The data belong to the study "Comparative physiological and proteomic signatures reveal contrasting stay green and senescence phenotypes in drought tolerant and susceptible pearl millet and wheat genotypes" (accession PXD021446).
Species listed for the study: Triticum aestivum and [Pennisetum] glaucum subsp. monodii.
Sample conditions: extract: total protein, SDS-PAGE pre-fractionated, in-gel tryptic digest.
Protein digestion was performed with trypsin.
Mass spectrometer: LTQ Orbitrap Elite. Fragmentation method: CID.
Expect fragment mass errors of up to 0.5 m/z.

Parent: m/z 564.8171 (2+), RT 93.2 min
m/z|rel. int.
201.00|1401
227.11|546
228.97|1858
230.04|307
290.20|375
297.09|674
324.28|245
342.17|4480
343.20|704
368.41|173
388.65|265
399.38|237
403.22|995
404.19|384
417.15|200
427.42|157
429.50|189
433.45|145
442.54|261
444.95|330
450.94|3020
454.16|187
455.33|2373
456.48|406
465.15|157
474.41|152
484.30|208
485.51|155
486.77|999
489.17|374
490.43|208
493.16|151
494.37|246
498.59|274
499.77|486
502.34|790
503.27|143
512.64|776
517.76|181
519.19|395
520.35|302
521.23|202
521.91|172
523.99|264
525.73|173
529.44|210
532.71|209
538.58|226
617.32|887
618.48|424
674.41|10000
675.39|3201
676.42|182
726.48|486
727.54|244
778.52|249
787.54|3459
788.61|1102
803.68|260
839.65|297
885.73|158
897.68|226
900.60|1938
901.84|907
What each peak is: 290.20 is y2+ +DR, 403.22 is y3+ +I, 502.34 is y4+ +V, 617.32 is y5+ +D, 674.41 is y6+ +G, 787.54 is y7+ +L, 900.60 is y8+ +L, 450.94 is y8++, 228.97 is b2+ +DI, 342.17 is b3+ +L, 455.33 is b4+ +L, 726.48 is b7+ +GDV, 839.65 is b8+ +I, 324.28 is b3-H2O+, 494.37 is b5-H2O+, 201.00 is a2+, 404.19 is y3+ iso1, 456.48 is b4+ iso1, 503.27 is y4+ iso1, 618.48 is y5+ iso1, 675.39 is y6+ iso1, 727.54 is b7+ iso1, 788.61 is y7+ iso1
First choice: DILLGDVIDR
Estimated confidence: firm
Other contenders: n/a
Modified residues: none | Calculated mass: 1127.6186 Da | Precursor error: +0.9 ppm | Bonds covered: 7 of 9 | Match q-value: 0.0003